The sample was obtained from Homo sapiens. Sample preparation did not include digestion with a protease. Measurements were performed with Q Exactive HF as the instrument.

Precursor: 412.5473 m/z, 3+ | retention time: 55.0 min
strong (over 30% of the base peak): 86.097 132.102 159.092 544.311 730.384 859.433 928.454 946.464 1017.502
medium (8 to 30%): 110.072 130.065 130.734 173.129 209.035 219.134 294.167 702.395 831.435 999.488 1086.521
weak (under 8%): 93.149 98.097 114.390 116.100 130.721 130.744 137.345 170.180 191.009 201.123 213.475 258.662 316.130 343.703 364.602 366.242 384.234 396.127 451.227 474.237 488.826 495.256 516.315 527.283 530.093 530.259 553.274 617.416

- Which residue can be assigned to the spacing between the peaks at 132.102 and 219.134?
  The interval measures 87.032 and matches serine (S), residue mass 87.032.

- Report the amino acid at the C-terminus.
  L/I = leucine or isoleucine.

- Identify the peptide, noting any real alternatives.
  HRIHWESASL
How sure: 99%

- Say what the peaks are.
  86.097: Imm-L/I
110.072: Imm-H
132.102: y1
159.092: Imm-W
201.123: y2-H2O
219.134: y2
294.167: b2
316.130: internal-WE
516.315: a4
527.283: b4-NH3
544.311: b4
702.395: a5
730.384: b5
831.435: a6
859.433: b6
928.454: b7-H2O
946.464: b7
999.488: b8-H2O
1017.502: b8
1086.521: b9-H2O

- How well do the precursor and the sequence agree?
  Error -0.5 ppm vs. calculated m/z 412.5475.

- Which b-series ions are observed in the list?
  b2, b4, b5, b6, b7 and b8.

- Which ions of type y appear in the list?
  y1 and y2.